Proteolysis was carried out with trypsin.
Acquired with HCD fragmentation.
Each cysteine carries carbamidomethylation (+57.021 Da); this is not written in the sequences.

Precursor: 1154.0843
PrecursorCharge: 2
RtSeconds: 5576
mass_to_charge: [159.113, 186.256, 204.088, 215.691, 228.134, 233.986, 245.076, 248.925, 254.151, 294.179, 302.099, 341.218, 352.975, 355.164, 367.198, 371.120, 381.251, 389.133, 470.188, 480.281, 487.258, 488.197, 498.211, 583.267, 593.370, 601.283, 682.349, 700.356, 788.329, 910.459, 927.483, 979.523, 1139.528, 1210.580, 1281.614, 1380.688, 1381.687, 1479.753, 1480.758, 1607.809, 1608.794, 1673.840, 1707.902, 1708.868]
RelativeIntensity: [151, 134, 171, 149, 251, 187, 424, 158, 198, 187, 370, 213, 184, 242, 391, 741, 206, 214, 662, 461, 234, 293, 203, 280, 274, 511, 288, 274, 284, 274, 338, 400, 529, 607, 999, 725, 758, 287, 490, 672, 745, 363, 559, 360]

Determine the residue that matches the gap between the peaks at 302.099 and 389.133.
The gap is 87.034, which matches serine (S), residue mass 87.032.

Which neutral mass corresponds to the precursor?
It comes to 2306.154 Da, via (m/z − 1.00728) × 2.

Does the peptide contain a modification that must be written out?
Negative.

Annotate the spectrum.
y3 +GYK 367.198 | y4 +L 480.281 | y5 +I 593.370 | y9 979.523 | y10 +C 1139.528 | y11 +A 1210.580 | y12 +A 1281.614 | y13 +V 1380.688 | y14 +V 1479.753 | y15 +Q 1607.809 | b2 +DE 245.076 | b3 +G 302.099 | b4 +S 389.133 | b5 +V 488.197 | b6 +L 601.283 | b7 +V 700.356 | b9 +QV 927.483 | b4-18 371.120 | b5-18 470.188 | b6-18 583.267 | b7-18 682.349 | b9-17 910.459 | int VQ 228.134 | int LVQ 341.218 | y13 13C 1381.687 | y14 13C 1480.758

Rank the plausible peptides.
1) DEGSVLVQVVAACGEEAILGYK	firm, 99%

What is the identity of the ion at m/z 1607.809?
At m/z 1607.809: y15, corresponding to the last 15 residues (QVVAACGEEAILGYK), charge 1+.

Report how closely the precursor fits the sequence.
The calculated m/z equals 1154.0805; accordingly, the error equals +3.3 ppm.